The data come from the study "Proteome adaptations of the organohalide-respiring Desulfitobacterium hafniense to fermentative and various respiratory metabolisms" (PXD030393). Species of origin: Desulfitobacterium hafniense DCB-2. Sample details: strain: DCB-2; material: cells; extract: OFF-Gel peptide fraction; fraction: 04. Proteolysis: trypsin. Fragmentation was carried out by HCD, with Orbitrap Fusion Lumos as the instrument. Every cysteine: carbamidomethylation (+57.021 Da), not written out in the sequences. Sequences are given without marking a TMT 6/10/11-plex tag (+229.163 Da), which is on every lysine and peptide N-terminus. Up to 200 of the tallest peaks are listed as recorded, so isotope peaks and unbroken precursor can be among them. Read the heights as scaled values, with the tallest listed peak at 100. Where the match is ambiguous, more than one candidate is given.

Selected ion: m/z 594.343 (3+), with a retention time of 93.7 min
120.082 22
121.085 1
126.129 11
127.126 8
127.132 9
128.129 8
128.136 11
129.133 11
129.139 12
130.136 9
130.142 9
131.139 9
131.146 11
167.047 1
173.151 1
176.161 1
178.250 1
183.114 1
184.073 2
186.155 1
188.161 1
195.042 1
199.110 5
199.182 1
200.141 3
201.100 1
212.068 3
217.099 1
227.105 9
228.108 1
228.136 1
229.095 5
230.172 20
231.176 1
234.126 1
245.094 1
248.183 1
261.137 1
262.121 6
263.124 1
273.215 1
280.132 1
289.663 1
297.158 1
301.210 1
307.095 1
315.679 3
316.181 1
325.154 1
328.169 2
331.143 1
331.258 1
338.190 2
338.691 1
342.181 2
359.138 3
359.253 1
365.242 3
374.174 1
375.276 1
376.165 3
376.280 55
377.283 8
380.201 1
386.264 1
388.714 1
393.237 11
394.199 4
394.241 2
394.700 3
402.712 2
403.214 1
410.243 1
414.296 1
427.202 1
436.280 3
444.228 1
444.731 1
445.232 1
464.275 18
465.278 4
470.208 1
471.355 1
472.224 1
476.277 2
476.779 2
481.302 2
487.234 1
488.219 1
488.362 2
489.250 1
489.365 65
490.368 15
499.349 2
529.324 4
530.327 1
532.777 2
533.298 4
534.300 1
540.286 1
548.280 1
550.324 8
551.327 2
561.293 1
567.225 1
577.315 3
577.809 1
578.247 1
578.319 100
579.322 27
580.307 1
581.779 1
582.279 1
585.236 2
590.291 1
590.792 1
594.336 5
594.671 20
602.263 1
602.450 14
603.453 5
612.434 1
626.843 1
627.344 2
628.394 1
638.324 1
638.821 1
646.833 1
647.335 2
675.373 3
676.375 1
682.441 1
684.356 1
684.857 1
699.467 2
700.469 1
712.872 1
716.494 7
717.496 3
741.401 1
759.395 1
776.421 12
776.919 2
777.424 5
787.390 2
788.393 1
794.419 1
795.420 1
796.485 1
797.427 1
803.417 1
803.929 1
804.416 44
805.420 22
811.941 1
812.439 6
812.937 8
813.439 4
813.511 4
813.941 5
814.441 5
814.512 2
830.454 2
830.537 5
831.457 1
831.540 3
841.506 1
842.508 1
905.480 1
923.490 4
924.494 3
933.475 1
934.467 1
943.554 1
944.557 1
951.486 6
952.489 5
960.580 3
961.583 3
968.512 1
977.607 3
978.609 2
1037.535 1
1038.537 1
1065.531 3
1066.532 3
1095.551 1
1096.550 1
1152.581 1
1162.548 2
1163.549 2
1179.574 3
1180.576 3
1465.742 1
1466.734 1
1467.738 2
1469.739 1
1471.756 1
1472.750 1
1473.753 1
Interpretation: YANPEFNNLIK, 99%
Modified residues: only the fixed ones
Elemental formula: C77[13C]8H131N17[15N]2O22
Calculated mass: 1779.9925 Da
Protein match: 4-phytase (Dhaf_0453, B8G1Z7)
Protein positions: 453-463
Organism: Desulfitobacterium hafniense
Fragment matches: F immonium (120.082); F immonium iso1 (121.085); tag reporter (126.129); tag reporter (127.126); tag reporter (127.132); tag reporter (128.129); tag reporter (128.136); tag reporter (129.133); tag reporter (129.139); tag reporter (130.136); tag reporter (130.142); tag reporter (131.139); tag reporter (131.146); PE-28 internal (199.110); NL-28 internal (200.141); NN-28 internal (201.100); PE internal (227.105); PE internal iso1 (228.108); NL internal (228.136); NN internal (229.095); whole tag (230.172); whole tag iso1 (231.176); FN-28 internal (234.126); FN internal (262.121); FN internal iso1 (263.124); NNL internal (342.181); y1-17 (359.253); a1 (365.242); PEF internal (374.174); FNN internal (376.165); y1 (376.280); y1 iso1 (377.283); b1 (393.237); b1 iso1 (394.241); a2 (436.280); b2 (464.275); b2 iso1 (465.278); y2-18 (471.355); NPEF internal (488.219); FNNL internal (489.250); y2 (489.365); y2 iso1 (490.368); a3 (550.324); a3 iso1 (551.327); b3-17 (561.293); b3 (578.319); b3 iso1 (579.322); PEFNN internal (602.263); y3 (602.450); y3 iso1 (603.453); b4 (675.373); b4 iso1 (676.375); y4-17 (699.467); y4-17 iso1 (700.469); y4 (716.494); y4 iso1 (717.496); a5 (776.421); a5 iso1 (777.424); b5-17 (787.390); b5-17 iso1 (788.393); b5 (804.416); b5 iso1 (805.420); y5-17 (813.511); y5-17 iso1 (814.512); y5 (830.537); y5 iso1 (831.540); a6 (923.490); a6 iso1 (924.494); b6-18 (933.475); b6-17 (934.467); b6 (951.486); b6 iso1 (952.489); y6-17 (960.580); y6-17 iso1 (961.583); y6 (977.607); y6 iso1 (978.609); a7 (1037.535); a7 iso1 (1038.537); b7 (1065.531); b7 iso1 (1066.532); b8-17 (1162.548); b8-17 iso1 (1163.549); b8 (1179.574); b8 iso1 (1180.576)